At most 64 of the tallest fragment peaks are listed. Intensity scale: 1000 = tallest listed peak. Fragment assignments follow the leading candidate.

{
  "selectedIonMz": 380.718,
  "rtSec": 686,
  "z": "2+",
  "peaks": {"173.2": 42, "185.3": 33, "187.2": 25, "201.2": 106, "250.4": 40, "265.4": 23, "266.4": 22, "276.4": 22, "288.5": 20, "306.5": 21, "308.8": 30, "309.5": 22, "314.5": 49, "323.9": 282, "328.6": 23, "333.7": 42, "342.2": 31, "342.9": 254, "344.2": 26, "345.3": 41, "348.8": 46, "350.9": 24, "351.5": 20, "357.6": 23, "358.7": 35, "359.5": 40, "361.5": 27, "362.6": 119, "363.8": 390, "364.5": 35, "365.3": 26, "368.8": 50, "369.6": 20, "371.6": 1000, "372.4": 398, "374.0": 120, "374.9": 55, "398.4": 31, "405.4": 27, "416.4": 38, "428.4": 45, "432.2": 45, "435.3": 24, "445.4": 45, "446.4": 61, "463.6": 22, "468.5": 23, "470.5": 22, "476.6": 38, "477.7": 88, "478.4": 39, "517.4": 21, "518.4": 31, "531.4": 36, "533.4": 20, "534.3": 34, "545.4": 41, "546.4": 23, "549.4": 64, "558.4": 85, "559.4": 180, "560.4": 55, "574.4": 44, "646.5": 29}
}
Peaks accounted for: 549.4 y5; 646.5 y6 +P; 323.9 y6++; 371.6 parent-H2O++
Match: NPADLPK[+6.0201]
Reliability: 90%
PTMs: a heavy SILAC label on K7
Molecular formula: C27[13C]6H55N9O11
Explained intensity: 29%
Backbone bonds with an ion: 2 of 6
Protein match: Elongation factor 2 (EEF2, P13639)
Species: Homo sapiens
Neutral mass: 759.421 Da

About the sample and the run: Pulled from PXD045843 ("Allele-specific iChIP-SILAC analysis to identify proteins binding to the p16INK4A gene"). Taxon: Homo sapiens. The sample: strain: HCT116; material: cells; treatment: anti-FLAG immunoprecipitation (iChIP of p16INK4A locus). Digestion enzyme: trypsin. The mass spectrometer used was LTQ Orbitrap Velos, with CID as the fragmentation method. MS2 resolution: low (0.5 m/z tolerance).